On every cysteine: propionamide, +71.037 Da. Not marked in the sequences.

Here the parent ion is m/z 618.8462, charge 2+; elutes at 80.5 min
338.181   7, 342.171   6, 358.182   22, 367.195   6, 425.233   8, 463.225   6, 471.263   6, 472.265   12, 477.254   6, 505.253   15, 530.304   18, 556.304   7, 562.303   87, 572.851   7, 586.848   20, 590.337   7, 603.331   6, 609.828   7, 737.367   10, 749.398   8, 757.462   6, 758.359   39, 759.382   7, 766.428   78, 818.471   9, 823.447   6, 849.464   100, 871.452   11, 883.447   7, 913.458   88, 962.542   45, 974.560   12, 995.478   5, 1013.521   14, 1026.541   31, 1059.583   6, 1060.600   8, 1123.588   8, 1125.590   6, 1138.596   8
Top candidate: LPIM(ox)FPALYR (prob. 99%)
Mods: oxidation on M4; Molecular formula: C60H93N13O13S; Calculated mass: 1235.6737 Da; Precursor error: +3.4 ppm; Share of listed intensity explained: 71%; Source protein: Serine/threonine-protein phosphatase 2A 56 kDa regulatory subunit delta isoform (PPP2R5D, Q14738); Location: 443-452; Taxon: Homo sapiens; Neutral mass: 1235.678 Da; Termini: one end was not made by the enzyme; Residues the ladder does not order: F5-L8, Y9-R10
Interpreted peaks:
ion	m/z
y(2)	338.181
y(6)	766.428
y(7)	913.458
y(8)	1026.541
y(9)	1123.588
y(9)++	562.303
b(4)	471.263
y(6)-NH3	749.398
y(7)-CH4SO	849.464
y(8)-CH4SO	962.542
y(8)-NH3++	505.253
y(9)-CH4SO++	530.304
parent-CH4SO++	586.848
parent-H2O++	609.828
internal PIM(ox)	358.182

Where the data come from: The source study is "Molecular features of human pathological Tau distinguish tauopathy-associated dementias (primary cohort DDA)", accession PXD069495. Derived from Homo sapiens. Conditions of this sample: material: cerebral cortex; clinical group: chronic traumatic encephalopathy; extract: sarkosyl-insoluble fraction. Cleavage enzyme: trypsin. Instrument used: timsTOF Pro.